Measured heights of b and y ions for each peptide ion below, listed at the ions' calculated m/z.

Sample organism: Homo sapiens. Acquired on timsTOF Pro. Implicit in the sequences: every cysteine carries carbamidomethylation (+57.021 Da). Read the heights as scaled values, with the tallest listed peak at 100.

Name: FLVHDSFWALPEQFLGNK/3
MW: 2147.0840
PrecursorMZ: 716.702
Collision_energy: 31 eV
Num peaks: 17
431.261 76 y4
466.745 73 y8²⁺
516.751 69 b8²⁺
523.287 82 y9²⁺
552.269 56 b9²⁺
578.330 50 y5
612.314 31 b5
706.388 31 y6
835.431 87 y7
846.414 34 b7
894.939 37 y15²⁺
932.484 100 y8
1032.494 20 b8
1045.568 20 y9
1103.531 26 b9
1116.605 26 y10
1216.615 33 b10

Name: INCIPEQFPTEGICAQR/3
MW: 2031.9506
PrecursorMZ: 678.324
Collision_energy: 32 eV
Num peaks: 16
388.165 84 b3
501.249 76 b4
516.251 100 y9²⁺
534.245 45 y4
589.785 50 y10²⁺
598.302 14 b5
647.329 72 y5
704.351 79 y6
727.344 24 b6
766.862 47 y13²⁺
833.393 66 y7
855.403 47 b7
934.441 64 y8
1002.471 51 b8
1031.494 70 y9
1178.562 22 y10

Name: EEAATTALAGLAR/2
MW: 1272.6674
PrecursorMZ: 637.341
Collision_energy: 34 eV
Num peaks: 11
416.262 57 y4
487.299 82 y5
502.214 57 b5
600.383 67 y6
603.262 34 b6
671.420 100 y7
772.468 45 y8
873.515 47 y9
944.552 52 y10
1015.589 33 y11
1028.526 52 b11